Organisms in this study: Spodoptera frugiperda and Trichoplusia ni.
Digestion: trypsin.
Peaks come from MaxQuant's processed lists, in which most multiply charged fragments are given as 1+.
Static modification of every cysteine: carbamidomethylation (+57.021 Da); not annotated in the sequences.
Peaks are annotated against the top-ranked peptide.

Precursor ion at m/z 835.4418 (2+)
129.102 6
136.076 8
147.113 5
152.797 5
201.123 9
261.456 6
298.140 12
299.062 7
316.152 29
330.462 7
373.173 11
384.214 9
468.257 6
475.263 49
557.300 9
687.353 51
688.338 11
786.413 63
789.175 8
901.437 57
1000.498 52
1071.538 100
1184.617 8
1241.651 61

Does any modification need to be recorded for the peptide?
Modifications to report: none.

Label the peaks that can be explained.
| m/z | ion |
|---|---|
| 475.263 | y5+ |
| 687.353 | y7+ +PD |
| 786.413 | y8+ +V |
| 901.437 | y9+ +D |
| 1000.498 | y10+ +V |
| 1071.538 | y11+ +A |
| 1184.617 | y12+ +L |
| 1241.651 | y13+ +G |
| 201.123 | b2+ +IS |
| 316.152 | b3+ +D |
| 298.140 | b3-H2O+ |
| 373.173 | internal-SDLG |

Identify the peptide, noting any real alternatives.
* ISDLGLAVDVPDGGSVR | near certain